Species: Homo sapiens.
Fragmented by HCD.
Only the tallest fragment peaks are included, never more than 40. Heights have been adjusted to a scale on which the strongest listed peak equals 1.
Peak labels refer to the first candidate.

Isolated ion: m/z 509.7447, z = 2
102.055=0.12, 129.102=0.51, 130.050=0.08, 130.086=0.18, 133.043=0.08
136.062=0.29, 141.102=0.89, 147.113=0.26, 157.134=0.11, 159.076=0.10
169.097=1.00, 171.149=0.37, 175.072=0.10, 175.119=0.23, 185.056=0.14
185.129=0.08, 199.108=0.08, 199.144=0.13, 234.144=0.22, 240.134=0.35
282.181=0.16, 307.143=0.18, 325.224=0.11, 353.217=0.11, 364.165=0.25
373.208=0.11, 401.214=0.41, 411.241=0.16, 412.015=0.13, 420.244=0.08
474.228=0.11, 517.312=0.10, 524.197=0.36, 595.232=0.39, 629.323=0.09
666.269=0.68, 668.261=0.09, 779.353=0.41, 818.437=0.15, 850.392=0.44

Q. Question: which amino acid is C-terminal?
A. Lysine (K)

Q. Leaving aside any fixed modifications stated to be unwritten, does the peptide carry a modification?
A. Yes. Reportable: carbamidomethylation on C7 and carbamidomethylation on C9.

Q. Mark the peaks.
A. y1 (147.113), y2 (307.143), y3 (364.165), y4 (524.197), y5 (595.232), y6 (666.269), y7 (779.353), y8 (850.392), y9++ (474.228), b2 (169.097), b3 (240.134), b4 (353.217), y1-H2O (129.102), y1-NH3 (130.086), a2 (141.102), a4 (325.224), AL-CO internal (157.134), AL internal (185.129), PAL internal (282.181), C(cam) immonium (133.043)

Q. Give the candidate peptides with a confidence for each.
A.
* APALAAC(+57.02)GC(+57.02)K, almost certain

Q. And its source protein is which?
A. Thymidine phosphorylase (TYMP, P19971), residues 130 to 139.

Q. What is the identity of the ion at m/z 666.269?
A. m/z 666.269 is due to y6, that is, the last 6 residues (AACGCK), charge 1+.

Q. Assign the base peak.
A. The peak at m/z 169.097 is b2: the first 2 residues (AP), charge 1+.